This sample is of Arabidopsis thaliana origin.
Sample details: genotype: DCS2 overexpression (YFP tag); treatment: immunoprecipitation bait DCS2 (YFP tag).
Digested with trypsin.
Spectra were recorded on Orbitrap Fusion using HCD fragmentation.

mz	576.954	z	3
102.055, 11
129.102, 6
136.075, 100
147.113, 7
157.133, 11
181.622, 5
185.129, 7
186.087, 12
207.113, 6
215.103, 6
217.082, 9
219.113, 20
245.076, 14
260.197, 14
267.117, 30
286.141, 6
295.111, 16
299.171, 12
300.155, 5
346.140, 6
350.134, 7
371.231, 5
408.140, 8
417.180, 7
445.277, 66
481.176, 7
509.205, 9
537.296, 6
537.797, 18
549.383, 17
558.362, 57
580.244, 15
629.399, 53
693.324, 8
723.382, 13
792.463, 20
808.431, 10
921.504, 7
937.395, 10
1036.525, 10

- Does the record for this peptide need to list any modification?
  The answer is no.

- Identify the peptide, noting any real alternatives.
  - YMVDAIDEYAIGQLK	confident, 99%

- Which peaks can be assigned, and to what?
  147.113	y1
260.197	y2
445.277	y4
558.362	y5
629.399	y6
792.463	y7
921.504	y8
1036.525	y9
295.111	b2
509.205	b4
580.244	b5
693.324	b6
937.395	b8
129.102	y1-H2O
371.231	y3-NH3
267.117	a2
157.133	int AI-CO
185.129	int AI
186.087	int GQ
215.103	int VD
217.082	int DE-CO
245.076	int DE
286.141	int VDA
299.171	int IGQ
300.155	int DAI
408.140	int DEY
417.180	int MVDA
102.055	imm. E
136.075	imm. Y

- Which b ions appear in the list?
  b2, b4, b5, b6 and b8.

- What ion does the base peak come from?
  The peak at m/z 136.075 comes from imm. Y, that is, the immonium ion of tyrosine.

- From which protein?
  Heat shock protein 90-2 (HSP90-2, P55737), residues 491 to 505 (other genes whose proteins hold it: 11).

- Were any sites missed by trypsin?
  No missed sites.